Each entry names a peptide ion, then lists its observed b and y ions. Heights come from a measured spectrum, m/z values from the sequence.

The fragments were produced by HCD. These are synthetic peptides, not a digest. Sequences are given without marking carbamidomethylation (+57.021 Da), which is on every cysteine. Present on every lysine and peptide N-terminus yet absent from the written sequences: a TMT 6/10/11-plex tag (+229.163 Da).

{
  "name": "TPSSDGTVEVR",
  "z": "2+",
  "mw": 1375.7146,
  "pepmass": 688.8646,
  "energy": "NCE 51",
  "ions": [[175.119, 1000, "y1"], [274.187, 750, "y2"], [331.218, 460, "b1"], [403.230, 40, "y3"], [502.298, 30, "y4"], [515.303, 80, "b3"], [602.335, 50, "b4"], [603.346, 30, "y5"], [660.367, 330, "y6"], [717.362, 200, "b5"], [774.383, 130, "b6"], [775.394, 50, "y7"], [862.427, 30, "y8"], [875.431, 70, "b7"], [949.458, 20, "y9"], [1046.511, 30, "y10"]]
}

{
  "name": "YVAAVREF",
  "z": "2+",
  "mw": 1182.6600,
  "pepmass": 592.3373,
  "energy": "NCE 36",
  "ions": [[166.086, 270, "y1"], [295.129, 20, "y2"], [393.234, 450, "b1"], [445.276, 330, "b6^2"], [451.230, 50, "y3"], [492.302, 530, "b2"], [509.798, 160, "b7^2"], [550.298, 50, "y4"], [563.339, 490, "b3"], [621.336, 80, "y5"], [634.376, 1000, "b4"], [692.373, 290, "y6"], [733.445, 350, "b5"], [791.441, 480, "y7"]]
}

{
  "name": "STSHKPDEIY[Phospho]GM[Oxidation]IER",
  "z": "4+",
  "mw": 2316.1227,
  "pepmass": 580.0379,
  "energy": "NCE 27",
  "ions": [[175.119, 50, "y1"], [304.162, 30, "y2"], [321.674, 80, "b4^2"], [333.871, 100, "b5^3"], [404.564, 210, "b7^3"], [417.246, 30, "y3"], [447.579, 230, "b8^3"], [485.273, 220, "b9^3"], [489.212, 50, "y7^2"], [500.303, 520, "b5^2"], [505.282, 30, "b3"], [559.270, 30, "y11^3"], [564.281, 1000, "y4"], [566.283, 180, "b10^3"], [585.290, 40, "b11^3"], [606.343, 70, "b7^2"], [621.302, 90, "y5"], [659.773, 340, "y10^2"], [670.864, 100, "b8^2"], [715.011, 30, "b14^3"], [727.406, 20, "b9^2"], [838.402, 40, "y11^2"], [864.332, 90, "y6"], [977.416, 30, "y7"], [1106.459, 30, "y8"]]
}

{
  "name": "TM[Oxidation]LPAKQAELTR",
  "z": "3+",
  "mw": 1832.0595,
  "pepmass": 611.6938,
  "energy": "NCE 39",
  "ions": [[175.119, 933, "y1"], [276.167, 133, "y2"], [331.218, 333, "b1"], [389.251, 400, "y3"], [478.253, 133, "b2"], [537.827, 67, "y7^2"], [558.846, 67, "b6^2"], [589.330, 133, "y5"], [621.872, 1000, "y9^2"], [622.875, 200, "b7^2"], [678.414, 200, "y10^2"], [717.389, 133, "y6"], [722.915, 133, "b9^2"], [1242.737, 133, "y9"]]
}

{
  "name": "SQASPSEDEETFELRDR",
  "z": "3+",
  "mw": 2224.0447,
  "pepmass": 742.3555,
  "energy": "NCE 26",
  "ions": [[175.119, 560, "y1"], [280.169, 300, "y4^2"], [290.146, 50, "y2"], [317.202, 60, "b1"], [344.690, 20, "y5^2"], [418.225, 30, "y6^2"], [445.261, 60, "b2"], [468.749, 270, "y7^2"], [516.298, 100, "b3"], [533.270, 190, "y8^2"], [559.331, 20, "y4"], [597.791, 820, "y9^2"], [603.330, 360, "b4"], [655.305, 200, "y10^2"], [688.374, 20, "y5"], [719.826, 10, "y11^2"], [787.415, 60, "b6"], [811.868, 90, "y13^2"], [835.442, 20, "y6"], [855.384, 80, "y14^2"], [890.903, 100, "y15^2"], [916.457, 130, "b7"], [936.490, 20, "y7"], [954.932, 80, "y16^2"], [968.460, 90, "b15^2"], [1025.974, 1000, "b16^2"], [1031.484, 350, "b8"], [1160.527, 90, "b9"], [1289.569, 90, "b10"]]
}

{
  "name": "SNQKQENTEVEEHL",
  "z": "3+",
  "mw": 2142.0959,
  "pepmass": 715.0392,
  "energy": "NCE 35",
  "ions": [[269.161, 660, "y2"], [317.202, 40, "b1"], [398.203, 130, "y3"], [431.245, 30, "b2"], [458.784, 100, "b4^2"], [522.814, 130, "b5^2"], [527.246, 60, "y4"], [559.304, 30, "b3"], [587.335, 210, "b6^2"], [626.314, 40, "y5"], [644.357, 200, "b7^2"], [694.880, 220, "b8^2"], [759.402, 1000, "b9^2"], [808.936, 440, "b10^2"], [873.457, 710, "b11^2"], [913.958, 20, "y13^2"], [937.978, 650, "b12^2"]]
}

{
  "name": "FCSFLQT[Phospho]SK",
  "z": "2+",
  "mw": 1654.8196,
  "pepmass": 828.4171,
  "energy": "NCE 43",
  "ions": [[376.276, 830, "y1"], [377.239, 830, "b1"], [463.308, 850, "y2"], [537.269, 780, "b2"], [624.301, 1000, "b3"], [771.370, 930, "b4"], [772.380, 180, "y4"], [884.454, 440, "b5"], [885.464, 120, "y5"], [1012.512, 210, "b6"]]
}